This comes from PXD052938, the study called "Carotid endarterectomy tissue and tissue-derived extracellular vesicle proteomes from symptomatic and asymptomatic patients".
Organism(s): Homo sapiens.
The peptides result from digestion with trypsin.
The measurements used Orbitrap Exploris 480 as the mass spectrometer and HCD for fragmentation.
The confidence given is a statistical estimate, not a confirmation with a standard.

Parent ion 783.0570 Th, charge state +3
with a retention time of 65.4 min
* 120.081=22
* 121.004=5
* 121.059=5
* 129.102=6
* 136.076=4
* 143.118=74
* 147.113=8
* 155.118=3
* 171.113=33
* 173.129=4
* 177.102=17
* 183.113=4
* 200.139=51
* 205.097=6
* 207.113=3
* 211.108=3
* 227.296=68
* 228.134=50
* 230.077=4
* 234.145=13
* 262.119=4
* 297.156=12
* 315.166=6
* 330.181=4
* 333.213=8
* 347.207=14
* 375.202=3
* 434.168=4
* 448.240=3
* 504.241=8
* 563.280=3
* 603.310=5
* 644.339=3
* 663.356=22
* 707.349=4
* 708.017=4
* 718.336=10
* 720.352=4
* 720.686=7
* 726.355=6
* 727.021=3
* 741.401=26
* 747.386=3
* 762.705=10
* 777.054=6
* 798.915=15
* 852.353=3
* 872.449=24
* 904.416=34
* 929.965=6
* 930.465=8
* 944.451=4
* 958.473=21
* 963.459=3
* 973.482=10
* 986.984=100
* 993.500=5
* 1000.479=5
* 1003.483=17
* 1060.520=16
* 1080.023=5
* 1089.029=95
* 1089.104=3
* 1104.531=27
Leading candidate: AVGFGGDFDGVPRVPEGLEDVSK
How sure: 0.99
Elemental formula: C104H159N27O35
Precursor error: -0.0 ppm
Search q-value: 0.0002
Protein: Dipeptidase 1 (DPEP1, P16444)
Residues: 298-320
Taxon: Homo sapiens
Residues the ladder does not order: A1-V2, G10-V11, P12-V14, P15-E16, G17-E19
Peak annotations: 120.081 imm F, 129.102 y(1)-H2O, 143.118 a(2), 147.113 y(1), 171.113 b(2), 177.102 internal GF-CO, 200.139 a(3), 205.097 internal GF, 228.134 b(3), 230.077 internal GGD, 234.145 y(2), 262.119 internal GFG, 333.213 y(3), 347.207 a(4), 375.202 b(4), 448.240 y(4), 663.356 y(12)++, 707.349 y(20)+++, 726.355 y(21)+++, 741.401 y(14)++, 747.386 y(7), 777.054 precursor-H2O+++, 798.915 y(15)++, 872.449 y(16)++, 929.965 y(17)++, 930.465 y(17)++ M+1, 958.473 y(18)++, 973.482 y(9), 986.984 y(19)++, 1060.520 y(20)++, 1080.023 y(21)-H2O++, 1089.029 y(21)++
Looks chimeric with: NISFTVWDVGGQDK, 2+, precursor 783.38. Ions: 315.166 b(3), 504.241 y(5), 563.280 b(5), 603.310 y(6), 718.336 y(7), 904.416 y(8), 963.459 b(8), 1003.483 y(9), 1104.531 y(10)